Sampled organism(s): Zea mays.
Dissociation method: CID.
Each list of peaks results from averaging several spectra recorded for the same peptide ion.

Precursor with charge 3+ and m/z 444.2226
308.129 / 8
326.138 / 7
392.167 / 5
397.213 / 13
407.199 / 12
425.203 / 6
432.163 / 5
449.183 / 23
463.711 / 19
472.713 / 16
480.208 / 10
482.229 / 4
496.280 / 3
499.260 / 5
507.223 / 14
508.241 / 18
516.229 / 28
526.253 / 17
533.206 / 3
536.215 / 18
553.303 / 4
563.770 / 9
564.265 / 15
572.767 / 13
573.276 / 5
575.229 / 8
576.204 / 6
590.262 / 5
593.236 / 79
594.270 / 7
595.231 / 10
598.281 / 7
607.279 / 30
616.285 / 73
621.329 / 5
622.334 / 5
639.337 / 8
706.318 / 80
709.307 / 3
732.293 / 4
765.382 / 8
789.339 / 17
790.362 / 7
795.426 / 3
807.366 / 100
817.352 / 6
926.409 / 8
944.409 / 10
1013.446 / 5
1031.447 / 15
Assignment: VSLSHTLGSGGC(+57.02)R, high, 99%
PTMs: carbamidomethylation on C12 | Monoisotopic mass: 1329.6459 Da | Intensity explained: 79% | Bonds covered: 10 of 12 | Stretches of unproven order: G11-R13
Ion assignments:
y8+ 807.366
y7+ 706.318
y6+ 593.236
y12++ 616.285
y12-H2O++ 607.279
y10++ 516.229
y4+ 449.183
y9-H2O++ 463.711
y5+ 536.215
y8-H2O+ 789.339
y9++ 472.713
y11-NH3++ 564.265
y10+ 1031.447
y10-H2O++ 507.223
y11++ 572.767
y9+ 944.409
y11-H2O++ 563.770
y6-H2O+ 575.229
y9-H2O+ 926.409
SHT-H2O internal 308.129
SHT internal 326.138
SLSH internal 425.203
y6-NH3+ 576.204
y3+ 392.167
y11++ isotope 573.276
y10-H2O+ 1013.446
y4-NH3+ 432.163
b8+ 795.426